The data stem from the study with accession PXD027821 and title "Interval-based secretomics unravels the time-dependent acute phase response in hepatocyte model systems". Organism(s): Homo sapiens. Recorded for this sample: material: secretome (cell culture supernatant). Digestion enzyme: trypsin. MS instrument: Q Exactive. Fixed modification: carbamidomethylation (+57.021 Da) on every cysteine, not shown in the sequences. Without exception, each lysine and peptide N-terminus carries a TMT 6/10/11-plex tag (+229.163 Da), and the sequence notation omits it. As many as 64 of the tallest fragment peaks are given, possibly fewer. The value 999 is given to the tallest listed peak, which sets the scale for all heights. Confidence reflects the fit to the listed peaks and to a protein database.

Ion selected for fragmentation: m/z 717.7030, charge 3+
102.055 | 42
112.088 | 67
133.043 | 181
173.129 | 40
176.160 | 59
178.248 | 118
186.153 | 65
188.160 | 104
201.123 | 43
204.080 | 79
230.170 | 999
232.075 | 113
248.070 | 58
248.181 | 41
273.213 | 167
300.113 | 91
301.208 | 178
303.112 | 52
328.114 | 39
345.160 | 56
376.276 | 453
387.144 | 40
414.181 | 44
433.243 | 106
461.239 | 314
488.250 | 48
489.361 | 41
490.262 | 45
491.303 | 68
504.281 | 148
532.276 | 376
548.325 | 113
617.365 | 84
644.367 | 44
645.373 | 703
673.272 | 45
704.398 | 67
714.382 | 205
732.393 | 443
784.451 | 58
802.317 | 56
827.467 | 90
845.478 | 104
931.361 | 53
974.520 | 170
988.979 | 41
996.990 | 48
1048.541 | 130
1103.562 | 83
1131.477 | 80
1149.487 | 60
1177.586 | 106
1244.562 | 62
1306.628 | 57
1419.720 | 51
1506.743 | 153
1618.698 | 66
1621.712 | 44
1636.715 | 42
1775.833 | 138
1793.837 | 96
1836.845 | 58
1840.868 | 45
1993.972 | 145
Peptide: ACALSIEESCRPGDK - 0.99
Mods: only the fixed ones; Molecular formula: C83[13C]8H153N23[15N]2O30S2; Theoretical neutral mass: 2150.0866 Da; Precursor mass error: +0.3 ppm; From protein: Succinate dehydrogenase [ubiquinone] flavoprotein subunit, mitochondrial (SDHA, P31040); Residues: 466-480; Species: Homo sapiens; Measured neutral mass: 2150.087 Da
Annotated peaks: 376.276 y1, 491.303 y2, 548.325 y3, 645.373 y4, 1048.541 y7, 1177.586 y8, 1306.628 y9, 1419.720 y10, 301.208 b1, 461.239 b2, 532.276 b3, 732.393 b5, 845.478 b6, 974.520 b7, 1103.562 b8, 1775.833 b14, 784.451 y5-NH3, 714.382 b5-H2O, 827.467 b6-H2O, 273.213 a1, 433.243 a2, 504.281 a3, 704.398 a5, 173.129 internal LS-CO, 201.123 internal LS, 204.080 internal CA-CO, 232.075 internal CA, 248.070 internal SC, 345.160 internal CAL, 102.055 immonium E, 112.088 immonium R-NH3, 133.043 immonium C(cam), 230.170 intact tag